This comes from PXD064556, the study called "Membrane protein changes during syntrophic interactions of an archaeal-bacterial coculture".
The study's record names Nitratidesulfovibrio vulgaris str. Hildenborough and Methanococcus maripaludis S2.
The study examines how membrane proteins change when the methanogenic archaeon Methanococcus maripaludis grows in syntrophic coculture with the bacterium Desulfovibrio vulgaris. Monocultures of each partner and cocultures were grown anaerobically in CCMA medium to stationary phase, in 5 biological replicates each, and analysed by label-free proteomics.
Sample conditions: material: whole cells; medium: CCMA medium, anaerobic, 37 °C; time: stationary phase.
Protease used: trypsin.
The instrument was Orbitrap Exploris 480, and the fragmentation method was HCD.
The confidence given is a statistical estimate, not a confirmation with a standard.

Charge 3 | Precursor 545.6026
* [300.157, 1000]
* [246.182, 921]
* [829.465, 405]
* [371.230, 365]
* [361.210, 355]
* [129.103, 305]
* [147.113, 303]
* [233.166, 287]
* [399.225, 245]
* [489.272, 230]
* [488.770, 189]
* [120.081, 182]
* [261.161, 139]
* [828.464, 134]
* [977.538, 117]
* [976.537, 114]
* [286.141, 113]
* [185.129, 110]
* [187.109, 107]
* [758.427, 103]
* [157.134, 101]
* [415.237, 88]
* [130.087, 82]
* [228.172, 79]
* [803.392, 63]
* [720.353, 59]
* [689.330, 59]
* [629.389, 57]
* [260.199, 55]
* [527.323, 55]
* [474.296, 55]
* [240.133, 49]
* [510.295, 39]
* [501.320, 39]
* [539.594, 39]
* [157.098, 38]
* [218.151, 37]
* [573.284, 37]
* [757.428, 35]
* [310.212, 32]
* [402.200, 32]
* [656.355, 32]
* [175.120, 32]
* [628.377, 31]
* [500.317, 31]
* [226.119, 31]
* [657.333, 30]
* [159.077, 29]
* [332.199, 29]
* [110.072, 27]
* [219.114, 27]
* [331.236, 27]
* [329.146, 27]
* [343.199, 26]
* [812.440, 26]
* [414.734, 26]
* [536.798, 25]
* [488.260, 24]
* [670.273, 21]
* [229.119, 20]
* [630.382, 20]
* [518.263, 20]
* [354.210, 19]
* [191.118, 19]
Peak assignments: 147.113 y1, 573.284 y5, 720.353 y6, 689.330 y12^2+, 129.103 y1-H2O, 130.087 y1-NH3, 656.355 y6-CH4SO, 240.133 b2-H2O, 670.273 b6-H2O, 539.594 p-H2O^3+, 110.072 H immonium, 120.081 F immonium
Candidates, best first:
* EKGEEDKVFAAM(ox)HK | 0.90
PTMs: oxidation on M12; Molecular formula: C70H111N19O24S; Calculated monoisotopic mass: 1633.7770 Da; Error: +5.5 ppm; Matched intensity: 16%; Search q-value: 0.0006; Observed mass: 1633.786 Da; Order not shown by the fragments: E1-K2, G3-V8, A10-H13